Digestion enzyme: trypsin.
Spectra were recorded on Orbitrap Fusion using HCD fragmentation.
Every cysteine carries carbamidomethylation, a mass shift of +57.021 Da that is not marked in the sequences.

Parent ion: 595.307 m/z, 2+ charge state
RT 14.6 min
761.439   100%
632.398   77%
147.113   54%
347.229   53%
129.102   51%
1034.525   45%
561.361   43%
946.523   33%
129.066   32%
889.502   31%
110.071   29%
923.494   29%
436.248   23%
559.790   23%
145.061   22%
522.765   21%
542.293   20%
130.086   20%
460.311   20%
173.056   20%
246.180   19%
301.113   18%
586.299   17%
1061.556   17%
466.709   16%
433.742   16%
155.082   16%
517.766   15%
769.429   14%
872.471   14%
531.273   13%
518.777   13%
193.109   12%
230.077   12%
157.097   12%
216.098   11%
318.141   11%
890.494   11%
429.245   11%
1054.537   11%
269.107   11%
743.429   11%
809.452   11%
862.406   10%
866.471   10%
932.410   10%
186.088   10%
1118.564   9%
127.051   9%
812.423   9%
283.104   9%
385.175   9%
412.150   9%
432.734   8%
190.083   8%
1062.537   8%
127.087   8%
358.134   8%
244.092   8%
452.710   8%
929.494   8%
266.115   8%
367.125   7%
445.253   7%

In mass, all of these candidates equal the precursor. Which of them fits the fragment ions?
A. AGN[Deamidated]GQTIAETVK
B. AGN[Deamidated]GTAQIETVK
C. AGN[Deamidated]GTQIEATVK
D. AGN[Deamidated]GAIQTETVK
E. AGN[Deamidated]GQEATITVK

Option E: AGN[Deamidated]GQEATITVK. Ion matches (b and y): 14 for A, 13 for B, 13 for C, 13 for D and 17 for E.

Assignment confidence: confident
Explained peaks: y_1 at 147.11, y_2 at 246.18, y_3 at 347.23, y_4 at 460.31, y_5 at 561.36, y_6 at 632.40, y_7 at 761.44, y_8 at 889.50, y_8++ at 445.25, y_9 at 946.52, y_10 at 1061.56, y_10++ at 531.27, y_11 at 1118.56, y_11++ at 559.79, b_2 at 129.07, b_3 at 244.09, b_4 at 301.11, y_1-H2O at 129.10, y_1-NH3 at 130.09, y_7-H2O at 743.43, y_8-NH3 at 872.47, y_8-H2O++ at 436.25, y_9-NH3 at 929.49, y_10-NH3++ at 522.77, b_4-H2O at 283.10, b_5-NH3 at 412.15, a_3 at 216.10, precursor-H2O++ at 586.30, GN[Deamidated]-CO internal at 145.06, GN[Deamidated] internal at 173.06, GQ internal at 186.09, GN[Deamidated]G internal at 230.08, GN[Deamidated]GQ internal at 358.13